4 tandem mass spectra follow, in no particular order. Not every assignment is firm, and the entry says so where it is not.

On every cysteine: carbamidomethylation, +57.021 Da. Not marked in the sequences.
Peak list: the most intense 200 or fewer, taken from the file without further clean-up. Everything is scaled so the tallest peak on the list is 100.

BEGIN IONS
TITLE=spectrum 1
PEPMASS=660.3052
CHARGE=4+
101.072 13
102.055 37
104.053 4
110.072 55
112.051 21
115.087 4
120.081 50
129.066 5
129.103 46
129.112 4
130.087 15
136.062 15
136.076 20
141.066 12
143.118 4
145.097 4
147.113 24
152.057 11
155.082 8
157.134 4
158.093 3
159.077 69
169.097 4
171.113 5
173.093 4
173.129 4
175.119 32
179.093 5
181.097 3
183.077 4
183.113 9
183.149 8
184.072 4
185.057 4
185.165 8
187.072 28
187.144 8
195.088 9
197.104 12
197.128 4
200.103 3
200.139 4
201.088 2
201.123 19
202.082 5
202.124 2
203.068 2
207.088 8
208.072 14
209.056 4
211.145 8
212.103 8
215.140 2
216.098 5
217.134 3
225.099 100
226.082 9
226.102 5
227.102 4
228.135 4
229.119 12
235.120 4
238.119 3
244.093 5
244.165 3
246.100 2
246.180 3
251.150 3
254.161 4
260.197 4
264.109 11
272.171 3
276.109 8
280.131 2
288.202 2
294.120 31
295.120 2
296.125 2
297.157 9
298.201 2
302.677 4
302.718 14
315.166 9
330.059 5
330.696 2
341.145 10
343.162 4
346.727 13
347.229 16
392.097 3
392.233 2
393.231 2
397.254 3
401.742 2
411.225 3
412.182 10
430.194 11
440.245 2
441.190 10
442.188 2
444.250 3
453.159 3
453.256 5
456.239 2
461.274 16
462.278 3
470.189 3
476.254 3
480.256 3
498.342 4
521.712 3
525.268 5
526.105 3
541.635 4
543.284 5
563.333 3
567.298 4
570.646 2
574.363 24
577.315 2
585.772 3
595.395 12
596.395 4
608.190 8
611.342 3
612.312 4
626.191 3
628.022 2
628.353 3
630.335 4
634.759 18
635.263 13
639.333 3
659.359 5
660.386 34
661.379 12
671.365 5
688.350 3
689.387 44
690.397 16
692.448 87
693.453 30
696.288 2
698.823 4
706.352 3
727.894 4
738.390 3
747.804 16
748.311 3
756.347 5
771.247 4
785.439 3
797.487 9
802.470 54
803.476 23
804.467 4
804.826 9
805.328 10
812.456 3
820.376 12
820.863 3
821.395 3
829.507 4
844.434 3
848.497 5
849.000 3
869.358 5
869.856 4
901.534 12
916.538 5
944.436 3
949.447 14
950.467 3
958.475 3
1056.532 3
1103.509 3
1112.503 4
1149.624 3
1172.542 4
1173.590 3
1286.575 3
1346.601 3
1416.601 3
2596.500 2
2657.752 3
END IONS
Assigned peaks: 147.113 y1; 260.197 y2; 347.229 y3; 461.274 y4; 574.363 y5; 689.387 y6; 802.470 y7; 401.742 y7²⁺; 901.534 y8; 225.099 b2; 392.097 b3; 626.191 b5; 521.712 b8²⁺; 634.759 b10²⁺; 747.804 b12²⁺; 804.826 b13²⁺; 869.358 b14²⁺; 129.103 y1-H2O; 130.087 y1-NH3; 444.250 y4-NH3; 671.365 y6-H2O; 785.439 y7-NH3; 393.231 y7-NH3²⁺; 207.088 b2-H2O; 294.120 b3-H3PO4; 441.190 b4-H3PO4; 608.190 b5-H2O; 771.247 b6-H2O; 944.436 b8-H3PO4; 585.772 b10-H3PO4²⁺; 698.823 b12-H3PO4²⁺; 820.376 b14-H3PO4²⁺; 197.104 a2; 173.129 internal SI-CO; 183.113 internal SI-H2O; 184.072 internal NS-H2O; 200.139 internal IN-CO; 201.123 internal SI; 202.082 internal NS; 216.098 internal EN-CO; 226.082 internal EN-H2O; 227.102 internal PE; 228.135 internal IN; 229.119 internal EV; 244.093 internal EN; 254.161 internal PR; 297.157 internal INS-H2O; 315.166 internal INS; 341.145 internal PEN; 343.162 internal NEV; 430.194 internal DINS; 470.189 internal EPEN; 480.256 internal PRPE; 696.288 internal PEPENE; 706.352 internal PRPEPE; 102.055 imm. E; 110.072 imm. H; 120.081 imm. F; 129.112 imm. R; 136.076 imm. Y; 202.124 internal SI 13C; 226.102 b2 13C; 295.120 b3-H3PO4 13C; 462.278 y4 13C; 635.263 b10²⁺ 13C; 748.311 b12²⁺ 13C; 803.476 y7 13C; 805.328 b13²⁺ 13C; 869.856 b14²⁺ 13C
Proposed peptide: SHS(ph)FSYPRPEPENEVLDINSIK, 65%; else SHSFS(ph)YPRPEPENEVLDINSIK, 20%
Positional isomers that this scan does not fully resolve.

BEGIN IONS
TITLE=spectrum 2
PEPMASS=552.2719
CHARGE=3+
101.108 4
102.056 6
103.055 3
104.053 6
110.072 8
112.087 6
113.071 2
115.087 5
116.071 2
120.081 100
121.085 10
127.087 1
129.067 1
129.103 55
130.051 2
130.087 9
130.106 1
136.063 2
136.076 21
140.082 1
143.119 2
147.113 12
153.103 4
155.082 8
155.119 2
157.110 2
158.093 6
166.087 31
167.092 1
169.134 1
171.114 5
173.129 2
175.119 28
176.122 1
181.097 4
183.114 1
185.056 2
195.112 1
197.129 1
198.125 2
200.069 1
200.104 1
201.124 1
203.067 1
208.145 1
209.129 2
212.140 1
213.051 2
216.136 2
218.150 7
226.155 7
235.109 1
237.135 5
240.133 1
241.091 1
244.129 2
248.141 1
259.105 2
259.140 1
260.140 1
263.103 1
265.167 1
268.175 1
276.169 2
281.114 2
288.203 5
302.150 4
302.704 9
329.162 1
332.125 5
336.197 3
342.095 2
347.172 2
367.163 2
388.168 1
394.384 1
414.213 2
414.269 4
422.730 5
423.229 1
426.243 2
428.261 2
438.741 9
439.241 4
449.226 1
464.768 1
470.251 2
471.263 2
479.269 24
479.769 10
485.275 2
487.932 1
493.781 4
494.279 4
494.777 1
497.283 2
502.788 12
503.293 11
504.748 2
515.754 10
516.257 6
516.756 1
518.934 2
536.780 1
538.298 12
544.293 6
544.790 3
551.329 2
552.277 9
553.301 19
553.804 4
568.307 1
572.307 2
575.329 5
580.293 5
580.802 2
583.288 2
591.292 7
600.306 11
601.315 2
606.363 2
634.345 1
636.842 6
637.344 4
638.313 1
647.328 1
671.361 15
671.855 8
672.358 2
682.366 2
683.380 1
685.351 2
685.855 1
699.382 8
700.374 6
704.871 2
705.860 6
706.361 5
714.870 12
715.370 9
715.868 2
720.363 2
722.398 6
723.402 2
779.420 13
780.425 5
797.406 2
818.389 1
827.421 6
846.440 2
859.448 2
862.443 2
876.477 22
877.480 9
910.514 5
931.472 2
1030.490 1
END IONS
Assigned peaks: 175.119 y1; 276.169 y2; 591.292 y5; 422.730 y7²⁺; 479.269 y8²⁺; 536.780 y9²⁺; 580.293 y10²⁺; 636.842 y11²⁺; 216.136 b2; 157.110 y1-H2O; 158.093 y1-NH3; 259.140 y2-NH3; 827.421 y7-NH3; 414.213 y7-NH3²⁺; 671.361 y12-H3PO4²⁺; 714.870 y13-H3PO4²⁺; 198.125 b2-H2O; 485.275 b5-H3PO4; 600.306 b6-H3PO4; 101.108 a1; 104.053 imm. M; 112.087 imm. R-NH3; 176.122 y1 13C; 423.229 y7²⁺ 13C; 479.769 y8²⁺ 13C; 601.315 b6-H3PO4 13C; 637.344 y11²⁺ 13C; 715.370 y13-H3PO4²⁺ 13C; 715.868 y13-H3PO4²⁺ 13C2
Proposed peptide: KSS(ph)LSDLPRPSMTR, 95%
Chemical formula: C65H116N21O25PS; Explained intensity: 22%; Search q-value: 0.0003; Residues the ladder does not order: K1-S2, P8-R9, P10-M12

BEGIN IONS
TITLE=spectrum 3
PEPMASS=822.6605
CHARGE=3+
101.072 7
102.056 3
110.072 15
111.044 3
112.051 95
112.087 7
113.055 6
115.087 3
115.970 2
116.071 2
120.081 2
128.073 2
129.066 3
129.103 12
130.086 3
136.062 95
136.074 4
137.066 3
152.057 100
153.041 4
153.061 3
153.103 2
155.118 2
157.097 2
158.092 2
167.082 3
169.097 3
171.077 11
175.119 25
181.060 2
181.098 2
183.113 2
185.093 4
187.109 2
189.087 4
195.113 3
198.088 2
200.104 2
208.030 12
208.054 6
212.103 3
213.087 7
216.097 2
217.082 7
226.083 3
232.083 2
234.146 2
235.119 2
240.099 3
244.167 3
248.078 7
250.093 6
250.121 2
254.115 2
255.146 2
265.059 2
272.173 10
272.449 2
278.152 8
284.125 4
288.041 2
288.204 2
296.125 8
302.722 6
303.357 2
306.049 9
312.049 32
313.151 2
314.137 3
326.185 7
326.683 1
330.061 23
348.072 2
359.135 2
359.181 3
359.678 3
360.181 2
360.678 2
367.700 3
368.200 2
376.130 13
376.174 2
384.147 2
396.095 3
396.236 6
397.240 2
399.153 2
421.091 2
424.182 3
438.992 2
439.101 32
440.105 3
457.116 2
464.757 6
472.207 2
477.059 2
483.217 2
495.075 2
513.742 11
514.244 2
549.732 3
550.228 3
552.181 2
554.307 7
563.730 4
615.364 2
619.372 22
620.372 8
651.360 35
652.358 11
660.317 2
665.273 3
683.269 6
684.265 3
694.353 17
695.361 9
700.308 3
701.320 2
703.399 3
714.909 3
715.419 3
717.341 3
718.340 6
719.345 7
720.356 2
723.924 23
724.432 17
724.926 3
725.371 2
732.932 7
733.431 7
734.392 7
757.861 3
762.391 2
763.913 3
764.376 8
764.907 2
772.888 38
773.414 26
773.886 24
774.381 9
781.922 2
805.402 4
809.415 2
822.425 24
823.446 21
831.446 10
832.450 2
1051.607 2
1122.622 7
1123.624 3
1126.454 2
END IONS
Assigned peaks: 175.119 y1; 272.173 y2; 554.307 y5; 651.360 y6; 326.185 y6²⁺; 513.742 y9²⁺; 217.082 b2; 314.137 b3; 158.092 y1-NH3; 255.146 y2-NH3; 734.392 y7-H3PO4; 367.700 y7-H3PO4²⁺; 831.446 y8-H3PO4; 464.757 y9-H3PO4²⁺; 296.125 b3-H2O; 189.087 a2; 102.056 imm. E; 110.072 imm. H; 112.087 imm. R-NH3; 368.200 y7-H3PO4²⁺ 13C; 514.244 y9²⁺ 13C; 652.358 y6 13C; 832.450 y8-H3PO4 13C
Proposed peptide: TDPDTMHTSSGT(ph)EPPT(ph)PPNAPR, 50%; else TDPDTMHTS(ph)SGTEPPT(ph)PPNAPR, 10%; else TDPDTMHTSS(ph)GTEPPT(ph)PPNAPR, 10%; else TDPDT(ph)MHTSSGTEPPT(ph)PPNAPR, 10%
Positional isomers that this scan does not fully resolve.

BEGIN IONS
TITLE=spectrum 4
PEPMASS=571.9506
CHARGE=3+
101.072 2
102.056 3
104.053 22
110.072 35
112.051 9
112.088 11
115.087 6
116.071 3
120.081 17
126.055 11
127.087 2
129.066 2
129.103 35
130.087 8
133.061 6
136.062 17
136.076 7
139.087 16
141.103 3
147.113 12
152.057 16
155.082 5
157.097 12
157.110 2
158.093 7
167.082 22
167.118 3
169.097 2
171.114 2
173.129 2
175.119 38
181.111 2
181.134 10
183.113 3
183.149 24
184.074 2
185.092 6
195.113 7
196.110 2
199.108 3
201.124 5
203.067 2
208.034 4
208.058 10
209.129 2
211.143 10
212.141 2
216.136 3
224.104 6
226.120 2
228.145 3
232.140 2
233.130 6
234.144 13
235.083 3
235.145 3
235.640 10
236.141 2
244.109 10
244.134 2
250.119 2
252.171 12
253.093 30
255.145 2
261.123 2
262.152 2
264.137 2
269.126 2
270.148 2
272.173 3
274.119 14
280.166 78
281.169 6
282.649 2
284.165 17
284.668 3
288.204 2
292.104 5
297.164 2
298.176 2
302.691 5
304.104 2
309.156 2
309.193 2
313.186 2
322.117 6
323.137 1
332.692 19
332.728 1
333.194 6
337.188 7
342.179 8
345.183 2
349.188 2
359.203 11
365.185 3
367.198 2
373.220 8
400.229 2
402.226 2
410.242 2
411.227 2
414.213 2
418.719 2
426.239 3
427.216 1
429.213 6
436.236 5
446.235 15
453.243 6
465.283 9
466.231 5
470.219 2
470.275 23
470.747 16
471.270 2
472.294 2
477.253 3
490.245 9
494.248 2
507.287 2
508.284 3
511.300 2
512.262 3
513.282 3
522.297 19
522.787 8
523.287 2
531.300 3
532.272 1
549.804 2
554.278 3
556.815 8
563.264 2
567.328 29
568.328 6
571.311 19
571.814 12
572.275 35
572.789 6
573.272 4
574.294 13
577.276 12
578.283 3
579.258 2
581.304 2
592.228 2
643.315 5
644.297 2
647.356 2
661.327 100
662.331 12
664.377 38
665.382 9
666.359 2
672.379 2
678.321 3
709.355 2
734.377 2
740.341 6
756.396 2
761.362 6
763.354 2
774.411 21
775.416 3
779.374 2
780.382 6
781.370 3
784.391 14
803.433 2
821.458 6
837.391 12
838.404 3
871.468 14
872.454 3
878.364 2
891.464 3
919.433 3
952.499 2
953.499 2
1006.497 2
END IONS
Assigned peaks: 175.119 y1; 373.220 y3; 470.275 y4; 235.640 y4²⁺; 567.328 y5; 284.165 y5²⁺; 664.377 y6; 332.692 y6²⁺; 563.264 b5; 919.433 b9; 157.110 y1-H2O; 158.093 y1-NH3; 453.243 y4-NH3; 647.356 y6-NH3; 209.129 b2-NH3; 183.113 b4-NH3²⁺; 465.283 b5-H3PO4; 821.458 b9-H3PO4; 411.227 b9-H3PO4²⁺; 952.499 b10-H3PO4; 761.362 b15-H2O²⁺; 104.053 imm. M; 112.088 imm. R-NH3; 236.141 y4²⁺ 13C; 284.668 y5²⁺ 13C; 333.194 y6²⁺ 13C; 568.328 y5 13C; 665.382 y6 13C; 953.499 b10-H3PO4 13C
Proposed peptide: KPVGT(ph)PSTAMPPPPTR, 45%; else KPVGTPST(ph)AMPPPPTR, 25%; else KPVGTPS(ph)TAMPPPPTR, 20%
Positional isomers that this scan does not fully resolve.

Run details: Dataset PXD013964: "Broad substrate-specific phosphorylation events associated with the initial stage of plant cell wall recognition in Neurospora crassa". Organism(s): Neurospora crassa. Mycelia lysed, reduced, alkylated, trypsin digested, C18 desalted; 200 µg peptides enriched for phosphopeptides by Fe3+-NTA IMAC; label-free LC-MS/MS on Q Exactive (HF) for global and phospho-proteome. Digestion of the proteins employed trypsin.